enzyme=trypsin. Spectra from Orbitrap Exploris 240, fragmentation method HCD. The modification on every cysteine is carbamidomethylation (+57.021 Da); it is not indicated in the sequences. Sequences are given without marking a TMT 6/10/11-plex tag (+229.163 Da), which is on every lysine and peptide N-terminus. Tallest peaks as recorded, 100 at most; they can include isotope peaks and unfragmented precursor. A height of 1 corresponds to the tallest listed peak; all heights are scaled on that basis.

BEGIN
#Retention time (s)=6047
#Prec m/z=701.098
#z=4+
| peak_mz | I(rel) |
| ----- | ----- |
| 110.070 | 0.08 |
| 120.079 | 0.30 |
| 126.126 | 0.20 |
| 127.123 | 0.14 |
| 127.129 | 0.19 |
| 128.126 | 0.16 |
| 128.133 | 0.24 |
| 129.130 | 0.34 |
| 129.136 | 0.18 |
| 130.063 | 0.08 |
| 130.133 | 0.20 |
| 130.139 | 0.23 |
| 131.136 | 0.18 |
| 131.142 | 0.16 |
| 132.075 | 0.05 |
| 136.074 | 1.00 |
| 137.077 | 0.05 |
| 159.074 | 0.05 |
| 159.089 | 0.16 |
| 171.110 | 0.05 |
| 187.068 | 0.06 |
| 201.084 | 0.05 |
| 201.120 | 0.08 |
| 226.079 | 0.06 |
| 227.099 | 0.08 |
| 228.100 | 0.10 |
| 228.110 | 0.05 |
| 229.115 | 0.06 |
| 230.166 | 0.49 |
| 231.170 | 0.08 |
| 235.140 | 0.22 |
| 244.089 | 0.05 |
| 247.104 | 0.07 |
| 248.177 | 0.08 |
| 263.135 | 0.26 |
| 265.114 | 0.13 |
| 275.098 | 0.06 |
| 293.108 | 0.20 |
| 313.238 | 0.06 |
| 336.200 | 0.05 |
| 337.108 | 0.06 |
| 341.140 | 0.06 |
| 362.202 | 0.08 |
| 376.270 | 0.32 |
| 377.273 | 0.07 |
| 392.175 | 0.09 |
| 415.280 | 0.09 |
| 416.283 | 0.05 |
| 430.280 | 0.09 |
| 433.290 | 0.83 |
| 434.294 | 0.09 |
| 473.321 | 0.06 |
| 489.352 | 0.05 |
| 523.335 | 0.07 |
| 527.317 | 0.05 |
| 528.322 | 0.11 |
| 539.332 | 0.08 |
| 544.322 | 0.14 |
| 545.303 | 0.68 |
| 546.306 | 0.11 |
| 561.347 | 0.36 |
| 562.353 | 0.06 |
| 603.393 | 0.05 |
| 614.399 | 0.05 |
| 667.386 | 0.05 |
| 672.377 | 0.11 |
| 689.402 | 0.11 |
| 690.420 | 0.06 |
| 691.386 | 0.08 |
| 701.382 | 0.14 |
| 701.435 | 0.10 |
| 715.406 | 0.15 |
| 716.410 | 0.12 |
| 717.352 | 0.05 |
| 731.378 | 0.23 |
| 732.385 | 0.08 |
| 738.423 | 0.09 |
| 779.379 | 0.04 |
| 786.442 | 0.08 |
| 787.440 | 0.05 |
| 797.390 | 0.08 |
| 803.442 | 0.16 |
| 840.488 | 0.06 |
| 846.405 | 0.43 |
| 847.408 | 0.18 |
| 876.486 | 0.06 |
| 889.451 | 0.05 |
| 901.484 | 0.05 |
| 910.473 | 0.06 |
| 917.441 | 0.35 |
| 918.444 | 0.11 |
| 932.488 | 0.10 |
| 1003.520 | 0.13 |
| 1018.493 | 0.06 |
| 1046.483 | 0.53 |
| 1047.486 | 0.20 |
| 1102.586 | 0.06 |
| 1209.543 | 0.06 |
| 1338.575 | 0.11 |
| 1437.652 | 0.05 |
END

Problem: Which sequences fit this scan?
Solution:
* SLDWN(deam)AEYEVYVVAENQQGK 0.99

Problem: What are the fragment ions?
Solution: 376.270: y1 | 433.290: y2 | 561.347: y3 | 689.402: y4 | 803.442: y5 | 932.488: y6 | 1003.520: y7 | 1102.586: y8 | 430.280: b2 | 545.303: b3 | 731.378: b4 | 846.405: b5 | 917.441: b6 | 1046.483: b7 | 1209.543: b8 | 1338.575: b9 | 1437.652: b10 | 415.280: y2-H2O | 544.322: y3-NH3 | 672.377: y4-NH3 | 889.451: a6 | 1018.493: a7 | 159.074: int(N(deam)A-CO) | 171.110: int(VA) | 187.068: int(N(deam)A) | 201.084: int(AE) | 201.120: int(LD-CO) | 226.079: int(EN-H2O) | 229.115: int(LD) | 235.140: int(VY-CO) | 244.089: int(EN) | 263.135: int(VY) | 265.114: int(EY-CO) | 275.098: int(EY-H2O) | 293.108: int(EY) | 362.202: int(VYV) | 392.175: int(YEV) | 136.074: imm(Y) | 159.089: imm(W) | 230.166: whole tag | 126.126: tag reporter | 127.123: tag reporter | 127.129: tag reporter | 128.126: tag reporter | 128.133: tag reporter | 129.130: tag reporter | 129.136: tag reporter | 130.133: tag reporter | 130.139: tag reporter | 131.136: tag reporter | 131.142: tag reporter | 137.077: imm(Y) isotope | 231.170: whole tag isotope | 377.273: y1 isotope | 416.283: y2-H2O isotope | 434.294: y2 isotope | 546.306: b3 isotope | 562.353: y3 isotope | 732.385: b4 isotope | 847.408: b5 isotope | 918.444: b6 isotope | 1047.486: b7 isotope

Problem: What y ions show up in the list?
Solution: y1, y2, y3, y4, y5, y6, y7 and y8.